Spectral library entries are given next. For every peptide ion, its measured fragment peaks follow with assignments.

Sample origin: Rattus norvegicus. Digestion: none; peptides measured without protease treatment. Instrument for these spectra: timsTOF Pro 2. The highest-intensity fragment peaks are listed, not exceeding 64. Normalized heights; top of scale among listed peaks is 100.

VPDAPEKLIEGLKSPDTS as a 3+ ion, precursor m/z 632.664
213.091 (I=1.3) 284.113 (I=1.5) 312.150 (I=1.3)(b3+)
355.196 (I=1.2)(PEK internal) 419.175 (I=1.9)(y4+) 432.743 (I=1.4)
460.679 (I=1.2) 467.223 (I=1.4)(y9++) 468.772 (I=1.1)
479.217 (I=1.2) 506.192 (I=2.1)(y5+) 532.795 (I=1.0)
546.796 (I=1.4)(b10++) 563.306 (I=1.1) 564.965 (I=1.1)
591.644 (I=2.4) 597.982 (I=2.7) 607.960 (I=2.1)
617.261 (I=1.3)(y6-NH3+) 621.785 (I=1.0) 626.634 (I=1.7)
627.335 (I=2.6) 634.303 (I=3.7)(y6+) 639.303 (I=1.0)
654.348 (I=1.2) 710.398 (I=1.0)(PEKLIE internal) 728.981 (I=1.1)
737.373 (I=2.7)(b7+) 747.384 (I=5.5)(y7+) 757.406 (I=2.6)(y14++)
757.901 (I=5.1) 767.410 (I=1.1) 770.845 (I=1.2)
786.380 (I=1.1)(y8-H2O+) 795.915 (I=1.0) 796.401 (I=2.6)
798.403 (I=1.2) 804.400 (I=9.0)(y8+) 841.931 (I=1.4)(y16-NH3++)
845.957 (I=2.1) 887.483 (I=1.4)(b17-NH3++) 896.475 (I=3.0)
899.466 (I=1.3) 933.449 (I=5.0)(y9+) 977.382 (I=1.0)
993.514 (I=2.6) 1027.536 (I=1.8) 1046.519 (I=1.4)(y10+)
1187.608 (I=2.4) 1396.678 (I=1.3) 1408.733 (I=1.8)
1477.770 (I=1.4)(b14+) 1480.804 (I=1.9) 1584.827 (I=6.1)(y15+)
1673.868 (I=5.1) 1691.877 (I=2.7) 1699.858 (I=21.4)(y16+)
1778.886 (I=3.5)(y17-H2O+) 1796.921 (I=70.7)(y17+) 1894.033 (I=7.1)
1895.974 (I=100.0)(precursor+) 2432.255 (I=3.3) 2521.199 (I=1.3)
Probability correct: 99%

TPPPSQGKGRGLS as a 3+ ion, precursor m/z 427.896
489.265 (I=4.8)(y5+) 617.366 (I=1.6)(y6+) 674.386 (I=5.6)(y7+)
784.441 (I=1.8)(y8-H2O+) 785.420 (I=1.7)(y8-NH3+) 802.447 (I=4.2)(y8+)
871.481 (I=1.1)(y9-H2O+) 872.453 (I=1.4)(y9-NH3+) 881.494 (I=1.4)
889.478 (I=10.7)(y9+) 899.479 (I=1.2) 968.518 (I=3.5)(y10-H2O+)
978.563 (I=1.6) 986.532 (I=37.5)(y10+) 996.512 (I=2.0)
1047.605 (I=1.2) 1065.555 (I=4.1)(y11-H2O+) 1083.578 (I=100.0)(y11+)
1180.626 (I=17.1)(y12+)
Probability correct: 99%

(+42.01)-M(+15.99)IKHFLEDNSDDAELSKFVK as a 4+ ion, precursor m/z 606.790
375.231 (I=1.8)(y3-H2O+) 419.191 (I=3.3) 425.748 (I=2.6)(y7++)
431.206 (I=2.4) 432.129 (I=2.5)(DNSD internal) 458.268 (I=2.1)
462.253 (I=3.3) 476.275 (I=1.9)(LSKF internal) 496.206 (I=2.4)
504.772 (I=2.2) 509.772 (I=1.8)(y9-H2O++) 521.330 (I=4.4)(y4+)
526.300 (I=1.6)(IKHF internal) 550.267 (I=3.8)(b4-H2O+) 568.284 (I=2.4)(b4+)
569.286 (I=7.9) 576.298 (I=1.8)(y10++) 590.797 (I=2.4)(precursor-CH4SO++++)
665.315 (I=1.8)(y17+++) 687.346 (I=2.1) 699.660 (I=1.8)
715.357 (I=7.2)(b5+) 717.332 (I=3.6) 721.453 (I=22.6)(y6+)
753.322 (I=1.7) 764.416 (I=2.5) 768.423 (I=2.3)
788.448 (I=1.7) 790.375 (I=2.4)(y14-NH3++) 798.866 (I=10.9)(y14++)
828.441 (I=2.2)(b6+) 832.486 (I=4.3)(y7-H2O+) 850.496 (I=7.0)(y7+)
921.527 (I=13.6)(y8+) 957.478 (I=4.6)(b7+) 1036.559 (I=8.2)(y9+)
1072.492 (I=10.1)(b8+) 1122.554 (I=2.9)(b9-CH4SO+) 1186.536 (I=6.9)(b9+)
1203.570 (I=8.8) 1212.272 (I=5.3) 1238.619 (I=6.4)(y11+)
1317.768 (I=2.6) 1352.629 (I=4.1)(y12+) 1388.600 (I=7.3)(b11+)
1404.576 (I=2.1) 1439.635 (I=4.4)(b12-CH4SO+) 1467.679 (I=12.9)(y13+)
1485.605 (I=2.1)(b12-H2O+) 1503.611 (I=15.5)(b12+) 1504.633 (I=3.7)(b12+ iso1)
1556.662 (I=4.7)(b13-H2O+) 1574.672 (I=5.6)(b13+) 1640.784 (I=3.3)
1703.734 (I=4.0)(b14+) 1709.803 (I=5.1)(y15+) 1788.803 (I=1.9)
1815.839 (I=1.6) 1915.942 (I=3.0) 1994.975 (I=1.8)
2235.131 (I=6.5)(y19+) 2360.165 (I=25.5) 2406.138 (I=7.6)
2424.143 (I=100.0)(precursor+)
Probability correct: 98%